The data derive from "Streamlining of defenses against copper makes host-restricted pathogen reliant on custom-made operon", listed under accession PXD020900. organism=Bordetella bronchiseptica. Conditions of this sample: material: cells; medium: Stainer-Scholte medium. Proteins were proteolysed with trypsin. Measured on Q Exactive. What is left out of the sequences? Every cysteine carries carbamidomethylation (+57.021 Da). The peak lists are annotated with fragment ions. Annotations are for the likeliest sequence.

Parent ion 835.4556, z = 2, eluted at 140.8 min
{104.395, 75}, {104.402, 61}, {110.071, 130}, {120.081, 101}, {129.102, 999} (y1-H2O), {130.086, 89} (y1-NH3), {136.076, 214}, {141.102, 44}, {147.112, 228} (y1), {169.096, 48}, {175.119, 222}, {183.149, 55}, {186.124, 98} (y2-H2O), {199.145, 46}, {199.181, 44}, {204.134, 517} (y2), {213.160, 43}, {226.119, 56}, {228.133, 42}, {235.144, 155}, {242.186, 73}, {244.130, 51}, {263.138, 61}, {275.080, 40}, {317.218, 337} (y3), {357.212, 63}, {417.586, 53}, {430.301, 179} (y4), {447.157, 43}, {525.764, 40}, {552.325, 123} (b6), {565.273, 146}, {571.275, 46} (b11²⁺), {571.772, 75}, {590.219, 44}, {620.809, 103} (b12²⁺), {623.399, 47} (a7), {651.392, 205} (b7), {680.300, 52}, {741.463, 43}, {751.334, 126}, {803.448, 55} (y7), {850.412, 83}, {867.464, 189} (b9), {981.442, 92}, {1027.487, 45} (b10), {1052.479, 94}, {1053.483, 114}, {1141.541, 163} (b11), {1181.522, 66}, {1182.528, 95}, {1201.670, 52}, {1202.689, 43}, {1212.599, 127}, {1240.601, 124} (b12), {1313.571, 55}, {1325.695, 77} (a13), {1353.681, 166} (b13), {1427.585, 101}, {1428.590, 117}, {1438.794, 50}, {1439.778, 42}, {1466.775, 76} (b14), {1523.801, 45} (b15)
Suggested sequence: RGGPLAVTDCNVLLGK
ID confidence: 0.99
Close rivals: n/a
Monoisotopic mass: 1668.8981 Da; Error: -0.9 ppm; Source protein: Hydantoinase B/oxoprolinase (L490_2794, A0ABR4RJK1); Position in protein: 352-367; Species: Bordetella bronchiseptica; Neutral mass: 1668.897 Da; Order taken from the database: R1-A6, T8-D9
Probable co-eluting peptide: LKDMEAMVADGGFER (2+, m/z 834.89): 175.119 = y1; 242.186 = b2; 357.212 = b3; 565.273 = y5; 680.300 = y6; 751.334 = y7; 981.442 = y9; 1052.479 = y10; 1181.522 = y11; 1427.585 = y13